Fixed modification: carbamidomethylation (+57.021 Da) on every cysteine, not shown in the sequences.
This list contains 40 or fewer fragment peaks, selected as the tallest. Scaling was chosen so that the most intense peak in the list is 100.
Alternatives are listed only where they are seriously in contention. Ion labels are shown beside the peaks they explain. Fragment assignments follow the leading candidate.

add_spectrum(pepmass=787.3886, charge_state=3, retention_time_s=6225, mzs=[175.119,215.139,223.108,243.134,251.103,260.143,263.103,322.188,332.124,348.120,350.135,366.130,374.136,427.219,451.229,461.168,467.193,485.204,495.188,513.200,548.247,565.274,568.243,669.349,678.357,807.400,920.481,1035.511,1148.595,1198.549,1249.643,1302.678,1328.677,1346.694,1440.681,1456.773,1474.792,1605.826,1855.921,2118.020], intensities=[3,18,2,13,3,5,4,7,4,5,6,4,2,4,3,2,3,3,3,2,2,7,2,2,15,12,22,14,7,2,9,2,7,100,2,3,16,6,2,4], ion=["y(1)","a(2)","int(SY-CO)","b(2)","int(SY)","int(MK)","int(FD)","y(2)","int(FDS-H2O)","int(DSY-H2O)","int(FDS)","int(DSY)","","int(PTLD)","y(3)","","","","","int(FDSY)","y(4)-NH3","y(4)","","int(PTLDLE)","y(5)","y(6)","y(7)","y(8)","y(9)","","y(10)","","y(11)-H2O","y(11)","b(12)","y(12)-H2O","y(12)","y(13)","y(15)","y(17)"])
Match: IEFDSYMKPTLDLELNEFR
Confidence: very high
Modifications: none; Elemental formula: C107H162N24O34S; Calculated mass: 2359.1406 Da; Precursor error: +1.4 ppm; Measured neutral mass: 2359.144 Da

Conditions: Experimental condition: organism: Cuerna striata; material: spermatostyles (pooled from several males); extract: SDS-PAGE gel slice, in-gel tryptic digest; fraction: gel slice 4. Enzyme: trypsin. Acquired on Orbitrap Fusion Lumos.